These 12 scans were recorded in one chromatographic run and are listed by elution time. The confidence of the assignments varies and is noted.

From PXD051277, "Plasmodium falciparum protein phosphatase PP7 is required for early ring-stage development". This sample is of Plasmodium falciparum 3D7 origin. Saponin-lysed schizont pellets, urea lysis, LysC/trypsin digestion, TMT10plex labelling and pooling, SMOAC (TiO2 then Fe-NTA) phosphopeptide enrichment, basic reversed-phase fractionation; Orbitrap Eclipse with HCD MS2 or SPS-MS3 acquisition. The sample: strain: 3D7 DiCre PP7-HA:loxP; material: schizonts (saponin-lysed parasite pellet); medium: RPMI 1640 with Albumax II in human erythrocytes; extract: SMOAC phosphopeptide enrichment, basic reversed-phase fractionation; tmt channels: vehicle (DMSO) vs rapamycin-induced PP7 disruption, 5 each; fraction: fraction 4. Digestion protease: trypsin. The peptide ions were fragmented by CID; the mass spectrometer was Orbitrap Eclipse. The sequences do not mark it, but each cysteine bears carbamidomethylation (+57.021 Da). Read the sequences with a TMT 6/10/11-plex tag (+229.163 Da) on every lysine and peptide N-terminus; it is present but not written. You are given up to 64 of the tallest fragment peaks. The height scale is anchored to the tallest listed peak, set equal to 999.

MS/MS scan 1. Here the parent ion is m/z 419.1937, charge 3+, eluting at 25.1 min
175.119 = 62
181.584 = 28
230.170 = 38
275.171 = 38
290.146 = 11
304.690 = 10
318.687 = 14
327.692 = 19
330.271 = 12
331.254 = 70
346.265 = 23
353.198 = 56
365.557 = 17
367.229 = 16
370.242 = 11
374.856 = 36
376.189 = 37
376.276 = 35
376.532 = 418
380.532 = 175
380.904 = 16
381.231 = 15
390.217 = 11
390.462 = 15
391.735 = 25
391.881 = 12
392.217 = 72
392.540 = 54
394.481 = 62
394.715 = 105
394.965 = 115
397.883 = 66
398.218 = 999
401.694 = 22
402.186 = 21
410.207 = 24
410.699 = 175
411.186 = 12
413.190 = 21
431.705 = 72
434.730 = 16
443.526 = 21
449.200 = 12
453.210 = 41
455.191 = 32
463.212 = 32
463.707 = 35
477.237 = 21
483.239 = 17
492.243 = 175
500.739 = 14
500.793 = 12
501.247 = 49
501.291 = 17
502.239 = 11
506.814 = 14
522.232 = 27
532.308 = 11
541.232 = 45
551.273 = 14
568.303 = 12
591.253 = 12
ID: YRSS(ph)YDR (probable, 85%) or YRS(ph)SYDR (outside chance, 5%)
Formula: C48[13C]4H80N14[15N]O19P | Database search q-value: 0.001 | Measured neutral mass: 1254.559 Da
Peak assignments under the best match: 175.119 = y1 | 230.170 = whole tag | 275.171 = b2++ | 290.146 = y2 | 318.687 = b3++ | 353.198 = b4-H3PO4++ | 402.186 = b4++ | 413.190 = prec-H2O+++ | 434.730 = b5-H3PO4++ | 453.210 = y3 | 492.243 = b6-H3PO4++ | 522.232 = y4-H3PO4 | 532.308 = b2-NH3 | 541.232 = b6++

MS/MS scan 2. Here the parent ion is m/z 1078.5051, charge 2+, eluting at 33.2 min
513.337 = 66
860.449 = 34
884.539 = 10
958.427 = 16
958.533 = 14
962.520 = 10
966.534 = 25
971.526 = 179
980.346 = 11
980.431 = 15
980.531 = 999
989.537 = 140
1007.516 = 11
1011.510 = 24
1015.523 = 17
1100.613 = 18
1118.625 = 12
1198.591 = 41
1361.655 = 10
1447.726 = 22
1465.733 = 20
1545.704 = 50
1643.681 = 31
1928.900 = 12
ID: NKNS(ph)TDYS(ph)DHK (favoured, 75%) or NKNST(ph)DYS(ph)DHK (outside chance, 15%)
Measured neutral mass: 2154.996 Da
Peak assignments under the best match: 513.337 = y2 | 860.449 = y5-H3PO4 | 884.539 = b4-H3PO4 | 958.427 = y5 | 1100.613 = b6-H3PO4 | 1198.591 = b6 | 1361.655 = b7 | 1545.704 = b9-H3PO4 | 1643.681 = b9

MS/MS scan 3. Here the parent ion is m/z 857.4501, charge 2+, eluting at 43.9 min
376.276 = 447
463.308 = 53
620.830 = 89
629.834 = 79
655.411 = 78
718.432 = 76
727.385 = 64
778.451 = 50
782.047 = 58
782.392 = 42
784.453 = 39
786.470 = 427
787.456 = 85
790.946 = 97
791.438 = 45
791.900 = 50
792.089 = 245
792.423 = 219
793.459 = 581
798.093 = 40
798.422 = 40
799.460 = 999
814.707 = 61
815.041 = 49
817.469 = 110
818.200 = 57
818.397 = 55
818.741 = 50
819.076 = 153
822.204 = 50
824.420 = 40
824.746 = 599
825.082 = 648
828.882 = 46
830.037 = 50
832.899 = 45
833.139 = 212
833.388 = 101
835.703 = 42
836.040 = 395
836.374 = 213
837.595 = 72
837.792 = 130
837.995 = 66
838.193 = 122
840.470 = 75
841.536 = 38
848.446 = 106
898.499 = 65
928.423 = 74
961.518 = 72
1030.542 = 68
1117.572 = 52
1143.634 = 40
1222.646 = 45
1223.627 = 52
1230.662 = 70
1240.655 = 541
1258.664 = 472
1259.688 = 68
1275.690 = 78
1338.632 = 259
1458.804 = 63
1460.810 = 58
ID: RISS(ph)NENLDK (probable, 90%) or RIS(ph)SNENLDK (outside chance, 5%)
Formula: C63[13C]8H123N18[15N]2O26P | Measured neutral mass: 1712.886 Da
Peak assignments under the best match: 376.276 = y1 | 620.830 = b9-H3PO4++ | 655.411 = b4-H3PO4 | 718.432 = y4 | 848.446 = prec-H2O++ | 898.499 = b6-H3PO4 | 961.518 = y6 | 1030.542 = y7-H3PO4 | 1117.572 = y8-H3PO4 | 1230.662 = y9-H3PO4 | 1240.655 = b9-H3PO4 | 1338.632 = b9

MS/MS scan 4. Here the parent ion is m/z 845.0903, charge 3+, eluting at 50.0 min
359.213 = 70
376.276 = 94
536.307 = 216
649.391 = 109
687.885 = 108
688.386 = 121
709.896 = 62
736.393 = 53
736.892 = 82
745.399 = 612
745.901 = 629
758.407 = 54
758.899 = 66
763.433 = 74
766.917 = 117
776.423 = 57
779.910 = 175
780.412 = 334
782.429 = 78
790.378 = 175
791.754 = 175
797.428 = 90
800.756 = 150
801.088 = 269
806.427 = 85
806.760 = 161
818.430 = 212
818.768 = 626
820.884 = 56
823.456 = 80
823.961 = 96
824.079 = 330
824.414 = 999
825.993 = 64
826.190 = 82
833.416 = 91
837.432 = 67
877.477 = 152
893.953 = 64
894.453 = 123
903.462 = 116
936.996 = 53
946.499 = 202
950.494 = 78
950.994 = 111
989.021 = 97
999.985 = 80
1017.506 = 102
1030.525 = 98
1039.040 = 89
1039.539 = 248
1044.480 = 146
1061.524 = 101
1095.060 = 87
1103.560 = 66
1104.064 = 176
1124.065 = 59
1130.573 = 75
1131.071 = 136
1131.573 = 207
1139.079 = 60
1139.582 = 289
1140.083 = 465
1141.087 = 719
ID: ETSNEINKDS(ph)NNICK (secure, 99%)
Formula: C93[13C]12H177N25[15N]3O39PS | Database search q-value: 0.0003 | Measured neutral mass: 2532.249 Da
Peak assignments: 359.213 = b1 | 376.276 = y1 | 536.307 = y2 | 649.391 = y3 | 687.885 = b8++ | 688.386 = b8++ isotope | 709.896 = y8-H3PO4++ | 736.393 = b9-H2O++ | 736.892 = b9-NH3++ | 745.399 = b9++ | 745.901 = b9++ isotope | 763.433 = y4 | 766.917 = y9-H3PO4++ | 779.910 = b10-H3PO4++ | 790.378 = b5 | 823.456 = y10-H3PO4++ | 823.961 = y10-H3PO4++ isotope | 877.477 = y5 | 893.953 = b12-H3PO4++ | 894.453 = b12-H3PO4++ isotope | 903.462 = b6 | 946.499 = y6-H3PO4 | 950.494 = b13-H3PO4++ | 950.994 = b13-H3PO4++ isotope | 1017.506 = b7 | 1039.040 = y14-H3PO4++ | 1044.480 = y6 | 1061.524 = y7-H3PO4

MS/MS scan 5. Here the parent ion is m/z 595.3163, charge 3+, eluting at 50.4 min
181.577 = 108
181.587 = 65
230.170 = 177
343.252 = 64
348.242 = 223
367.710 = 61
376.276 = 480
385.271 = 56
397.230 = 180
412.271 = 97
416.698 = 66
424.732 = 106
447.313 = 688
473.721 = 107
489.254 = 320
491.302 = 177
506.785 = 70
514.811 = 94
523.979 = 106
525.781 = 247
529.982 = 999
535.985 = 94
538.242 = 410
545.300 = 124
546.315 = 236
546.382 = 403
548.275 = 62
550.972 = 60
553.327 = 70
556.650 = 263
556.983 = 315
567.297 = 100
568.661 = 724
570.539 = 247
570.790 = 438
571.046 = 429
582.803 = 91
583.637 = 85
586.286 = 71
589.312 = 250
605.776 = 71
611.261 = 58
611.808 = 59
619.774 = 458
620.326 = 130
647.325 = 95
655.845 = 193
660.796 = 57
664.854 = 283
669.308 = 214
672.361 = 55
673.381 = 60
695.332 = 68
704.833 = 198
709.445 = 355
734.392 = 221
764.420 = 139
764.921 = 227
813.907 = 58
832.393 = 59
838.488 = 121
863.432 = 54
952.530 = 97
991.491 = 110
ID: ILRT(ph)QENEDK (secure, 99%)
Formula: C67[13C]8H129N18[15N]2O27P | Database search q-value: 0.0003 | Measured neutral mass: 1782.927 Da
Peak assignments: 230.170 = whole tag | 343.252 = b1 | 348.242 = b4-H3PO4++ | 376.276 = y1 | 397.230 = b4++ | 412.271 = b5-H3PO4++ | 491.302 = y2 | 525.781 = b6++ | 582.803 = b7++ | 589.312 = prec-H2O+++ | 647.325 = b8++ | 655.845 = b9-H3PO4++ | 672.361 = y9-H3PO4++ | 704.833 = b9++ | 734.392 = y4 | 863.432 = y5 | 991.491 = y6

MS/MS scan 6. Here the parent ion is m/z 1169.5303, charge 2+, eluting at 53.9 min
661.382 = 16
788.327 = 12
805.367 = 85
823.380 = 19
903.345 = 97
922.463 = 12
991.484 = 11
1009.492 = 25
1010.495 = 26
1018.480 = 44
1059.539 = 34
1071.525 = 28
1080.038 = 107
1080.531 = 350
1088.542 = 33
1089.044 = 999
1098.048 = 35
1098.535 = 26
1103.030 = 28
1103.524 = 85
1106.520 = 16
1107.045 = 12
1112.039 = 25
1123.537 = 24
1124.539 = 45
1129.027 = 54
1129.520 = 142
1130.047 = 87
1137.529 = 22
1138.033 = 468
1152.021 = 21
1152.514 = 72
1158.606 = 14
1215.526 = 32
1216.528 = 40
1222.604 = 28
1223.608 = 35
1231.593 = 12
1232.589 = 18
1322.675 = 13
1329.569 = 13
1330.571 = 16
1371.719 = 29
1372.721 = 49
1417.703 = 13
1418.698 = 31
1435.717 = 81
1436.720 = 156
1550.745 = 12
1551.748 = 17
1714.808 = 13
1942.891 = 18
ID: S(ph)NNYDNVVNSNM(ox)GNNK (probable, 90%)
Formula: C86[13C]8H151N26[15N]2O37PS | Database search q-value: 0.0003 | Measured neutral mass: 2337.046 Da
Peak assignments: 661.382 = y4 | 805.367 = b5-H3PO4 | 903.345 = b5 | 922.463 = y6 | 991.484 = y7-H2O | 1009.492 = y7 | 1010.495 = y7 isotope | 1018.480 = b7-H3PO4 | 1059.539 = y8-CH4SO | 1106.520 = y8-NH3 | 1123.537 = y8 | 1137.529 = prec-CH4SO++ | 1158.606 = y9-CH4SO | 1215.526 = b8 | 1216.528 = b8 isotope | 1222.604 = y9 | 1223.608 = y9 isotope | 1231.593 = b9-H3PO4 | 1232.589 = b9-H3PO4 isotope | 1329.569 = b9 | 1330.571 = b9 isotope | 1371.719 = y11-CH4SO | 1417.703 = y11-H2O | 1418.698 = y11-NH3 | 1435.717 = y11 | 1550.745 = y12 | 1551.748 = y12 isotope

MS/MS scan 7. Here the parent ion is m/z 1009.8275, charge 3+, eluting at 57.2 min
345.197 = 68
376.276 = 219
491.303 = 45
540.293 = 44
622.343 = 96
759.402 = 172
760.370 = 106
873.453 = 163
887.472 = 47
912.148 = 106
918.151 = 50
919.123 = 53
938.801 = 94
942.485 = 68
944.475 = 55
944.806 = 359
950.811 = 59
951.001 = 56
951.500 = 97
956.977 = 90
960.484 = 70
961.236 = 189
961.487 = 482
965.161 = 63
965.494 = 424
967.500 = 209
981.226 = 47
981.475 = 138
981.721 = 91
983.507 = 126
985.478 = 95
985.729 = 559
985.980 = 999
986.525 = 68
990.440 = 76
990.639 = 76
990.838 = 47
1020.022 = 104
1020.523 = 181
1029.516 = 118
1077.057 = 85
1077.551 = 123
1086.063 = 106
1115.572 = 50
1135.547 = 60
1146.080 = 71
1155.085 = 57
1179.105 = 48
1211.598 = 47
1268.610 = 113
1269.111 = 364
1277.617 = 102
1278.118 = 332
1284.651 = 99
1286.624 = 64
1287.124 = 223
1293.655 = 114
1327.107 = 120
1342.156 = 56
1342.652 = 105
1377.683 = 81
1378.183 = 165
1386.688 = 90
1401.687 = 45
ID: DTQGELSS(ph)QKGNEENIHMDK (probable, 90%) or DTQGELS(ph)SQKGNEENIHMDK (outside chance, 5%)
Formula: C114[13C]12H207N31[15N]3O47PS | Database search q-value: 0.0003 | Measured neutral mass: 3026.461 Da
Peak assignments under the best match: 345.197 = b1 | 376.276 = y1 | 491.303 = y2 | 622.343 = y3 | 759.402 = y4 | 760.370 = b5 | 873.453 = b6 | 951.001 = y12++ | 951.500 = y12++ isotope | 960.484 = b7 | 986.525 = y6 | 1086.063 = b16-H3PO4++ | 1115.572 = y7 | 1277.617 = b19-H3PO4++ | 1342.156 = y19++ | 1342.652 = y19++ isotope

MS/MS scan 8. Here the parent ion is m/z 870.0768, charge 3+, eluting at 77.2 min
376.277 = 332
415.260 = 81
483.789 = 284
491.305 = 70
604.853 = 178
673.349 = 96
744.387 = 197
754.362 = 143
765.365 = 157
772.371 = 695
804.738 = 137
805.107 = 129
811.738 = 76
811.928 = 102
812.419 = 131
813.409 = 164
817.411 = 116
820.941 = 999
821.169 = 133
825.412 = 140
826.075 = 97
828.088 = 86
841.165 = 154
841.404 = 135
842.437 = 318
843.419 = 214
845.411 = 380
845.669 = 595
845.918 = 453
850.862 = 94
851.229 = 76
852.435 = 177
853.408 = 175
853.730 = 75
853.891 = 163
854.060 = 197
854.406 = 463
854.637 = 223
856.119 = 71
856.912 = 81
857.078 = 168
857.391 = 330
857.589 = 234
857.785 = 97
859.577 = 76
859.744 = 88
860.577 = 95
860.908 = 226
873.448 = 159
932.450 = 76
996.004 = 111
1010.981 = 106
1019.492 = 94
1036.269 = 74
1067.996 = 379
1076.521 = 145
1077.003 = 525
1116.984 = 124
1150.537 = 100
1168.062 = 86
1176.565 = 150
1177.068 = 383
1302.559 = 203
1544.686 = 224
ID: ENYETCFELEHS(ph)LRDK (secure, 99%)
Formula: C104[13C]8H173N26[15N]2O39PS | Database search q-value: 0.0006 | Measured neutral mass: 2607.209 Da
Peak assignments: 376.277 = y1 | 415.260 = y5-H3PO4++ | 483.789 = y6-H3PO4++ | 491.305 = y2 | 604.853 = y8-H3PO4++ | 765.365 = b4 | 873.448 = y12-H3PO4++ | 1067.996 = b15-H3PO4++ | 1076.521 = y15-H3PO4++ | 1116.984 = b15++ | 1176.565 = y7-NH3 | 1302.559 = b8 | 1544.686 = b10

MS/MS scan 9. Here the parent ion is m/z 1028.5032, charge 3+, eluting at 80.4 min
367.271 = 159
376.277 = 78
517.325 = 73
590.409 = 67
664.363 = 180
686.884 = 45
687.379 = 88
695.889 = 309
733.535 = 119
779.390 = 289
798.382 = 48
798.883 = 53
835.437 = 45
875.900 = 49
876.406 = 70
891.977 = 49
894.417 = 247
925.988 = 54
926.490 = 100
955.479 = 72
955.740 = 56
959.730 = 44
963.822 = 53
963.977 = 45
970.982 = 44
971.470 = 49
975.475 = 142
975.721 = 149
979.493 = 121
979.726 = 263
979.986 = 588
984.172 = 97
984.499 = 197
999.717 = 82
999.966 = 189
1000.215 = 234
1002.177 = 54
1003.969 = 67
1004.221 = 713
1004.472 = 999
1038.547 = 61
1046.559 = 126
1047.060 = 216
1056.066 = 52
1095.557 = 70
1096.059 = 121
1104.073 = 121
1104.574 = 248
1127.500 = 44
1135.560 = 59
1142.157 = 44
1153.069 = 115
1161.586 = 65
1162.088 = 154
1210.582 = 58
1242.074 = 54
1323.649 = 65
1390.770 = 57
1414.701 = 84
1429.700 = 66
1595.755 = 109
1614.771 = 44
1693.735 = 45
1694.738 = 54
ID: RYDDDIQS(ph)IYDNNEGQDKK (probable, 90%)
Formula: C120[13C]12H207N31[15N]3O48P | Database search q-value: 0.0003 | Measured neutral mass: 3082.488 Da
Peak assignments: 367.271 = y2++ | 376.277 = y1 | 517.325 = y5++ | 664.363 = b3 | 686.884 = y8-H2O++ | 687.379 = y8-NH3++ | 695.889 = y8++ | 733.535 = y2 | 779.390 = b4 | 798.382 = b11-H3PO4++ | 798.883 = b11-H3PO4++ isotope | 876.406 = b5-H2O | 894.417 = b5 | 925.988 = y12-H3PO4++ | 926.490 = y12-H3PO4++ isotope | 1046.559 = y14-H3PO4++ | 1047.060 = y14-H3PO4++ isotope | 1095.557 = y14++ | 1096.059 = y14++ isotope | 1104.073 = y15-H3PO4++ | 1104.574 = y15-H3PO4++ isotope | 1135.560 = b7 | 1153.069 = y15++ | 1161.586 = y16-H3PO4++ | 1162.088 = y16-H3PO4++ isotope | 1210.582 = y16++ | 1390.770 = y8 | 1595.755 = b11-H3PO4 | 1693.735 = b11 | 1694.738 = b11 isotope

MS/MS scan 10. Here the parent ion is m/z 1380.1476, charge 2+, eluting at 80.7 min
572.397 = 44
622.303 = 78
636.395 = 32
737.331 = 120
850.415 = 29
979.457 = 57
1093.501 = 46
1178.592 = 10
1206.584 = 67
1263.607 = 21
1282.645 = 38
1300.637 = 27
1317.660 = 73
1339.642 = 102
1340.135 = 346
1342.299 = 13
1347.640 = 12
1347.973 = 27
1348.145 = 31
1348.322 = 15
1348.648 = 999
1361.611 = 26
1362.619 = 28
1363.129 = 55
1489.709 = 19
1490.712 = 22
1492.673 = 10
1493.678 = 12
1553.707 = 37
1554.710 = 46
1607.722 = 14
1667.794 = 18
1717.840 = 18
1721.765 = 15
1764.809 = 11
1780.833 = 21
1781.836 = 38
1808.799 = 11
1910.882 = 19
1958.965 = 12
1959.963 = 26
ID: NYDDIENLGDNNNSSNDM(ox)LK (probable, 90%)
Formula: C107[13C]8H181N29[15N]2O45S | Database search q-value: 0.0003 | Measured neutral mass: 2758.281 Da
Peak assignments: 572.397 = y3-CH4SO | 622.303 = b3 | 636.395 = y3 | 737.331 = b4 | 850.415 = b5 | 979.457 = b6 | 1093.501 = b7 | 1178.592 = a8 | 1206.584 = b8 | 1263.607 = b9 | 1317.660 = y10-CH4SO | 1348.145 = prec-CH4SO++ | 1361.611 = b10-NH3 | 1362.619 = b10-NH3 isotope | 1489.709 = y12-CH4SO | 1490.712 = y12-CH4SO isotope | 1492.673 = b11 | 1493.678 = b11 isotope | 1553.707 = y12 | 1554.710 = y12 isotope | 1780.833 = y14 | 1781.836 = y14 isotope | 1958.965 = y16-CH4SO | 1959.963 = y16-CH4SO isotope

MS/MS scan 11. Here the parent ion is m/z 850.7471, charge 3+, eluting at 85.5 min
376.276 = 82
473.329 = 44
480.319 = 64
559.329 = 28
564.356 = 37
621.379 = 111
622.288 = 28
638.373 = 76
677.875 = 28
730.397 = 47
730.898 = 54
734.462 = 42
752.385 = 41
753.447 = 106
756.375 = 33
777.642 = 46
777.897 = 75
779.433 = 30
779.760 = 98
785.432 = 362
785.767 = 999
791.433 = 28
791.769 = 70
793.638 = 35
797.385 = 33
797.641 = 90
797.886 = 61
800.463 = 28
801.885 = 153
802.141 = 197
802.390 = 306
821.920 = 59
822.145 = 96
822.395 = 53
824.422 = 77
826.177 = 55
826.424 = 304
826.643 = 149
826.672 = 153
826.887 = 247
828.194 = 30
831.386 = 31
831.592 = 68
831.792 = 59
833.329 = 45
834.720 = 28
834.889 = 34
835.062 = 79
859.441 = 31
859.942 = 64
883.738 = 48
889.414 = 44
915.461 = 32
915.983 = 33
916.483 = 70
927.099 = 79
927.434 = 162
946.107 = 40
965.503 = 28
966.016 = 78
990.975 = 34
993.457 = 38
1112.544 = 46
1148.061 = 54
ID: NIS(ph)DDINDS(ph)IDEKPK (probable, 90%)
Formula: C94[13C]12H177N22[15N]3O42P2 | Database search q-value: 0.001 | Measured neutral mass: 2549.219 Da
Peak assignments: 376.276 = y1 | 473.329 = y2 | 480.319 = y4++ | 677.875 = y7++ | 756.375 = b5-H3PO4

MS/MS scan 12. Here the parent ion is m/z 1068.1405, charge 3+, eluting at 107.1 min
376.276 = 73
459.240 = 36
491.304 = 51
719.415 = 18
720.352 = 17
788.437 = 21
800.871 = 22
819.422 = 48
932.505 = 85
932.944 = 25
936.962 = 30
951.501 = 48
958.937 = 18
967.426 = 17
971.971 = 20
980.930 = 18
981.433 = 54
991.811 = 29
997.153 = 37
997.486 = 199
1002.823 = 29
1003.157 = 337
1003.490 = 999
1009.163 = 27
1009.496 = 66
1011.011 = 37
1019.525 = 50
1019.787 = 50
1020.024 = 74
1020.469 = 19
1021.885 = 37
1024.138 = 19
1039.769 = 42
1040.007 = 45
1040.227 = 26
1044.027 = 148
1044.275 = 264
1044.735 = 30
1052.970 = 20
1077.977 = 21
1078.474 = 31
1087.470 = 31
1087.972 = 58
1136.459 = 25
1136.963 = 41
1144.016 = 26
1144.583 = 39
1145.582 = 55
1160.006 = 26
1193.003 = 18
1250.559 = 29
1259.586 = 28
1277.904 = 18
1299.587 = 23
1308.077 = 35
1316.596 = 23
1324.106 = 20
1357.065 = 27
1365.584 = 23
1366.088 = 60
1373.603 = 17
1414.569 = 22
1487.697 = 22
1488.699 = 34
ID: NDNFVLPDNNDEVRS(ph)DYS(ph)IDDK (probable, 90%)
Formula: C124[13C]8H204N32[15N]2O54P2 | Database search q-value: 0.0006 | Measured neutral mass: 3201.400 Da
Peak assignments: 376.276 = y1 | 459.240 = b2 | 491.304 = y2 | 719.415 = y4 | 720.352 = b4 | 788.437 = y5-H3PO4 | 819.422 = b5 | 932.505 = b6 | 951.501 = y6-H3PO4 | 980.930 = y14-H3PO4++ | 1144.583 = b8 | 1145.582 = b8 isotope | 1487.697 = b11 | 1488.699 = y10-H3PO4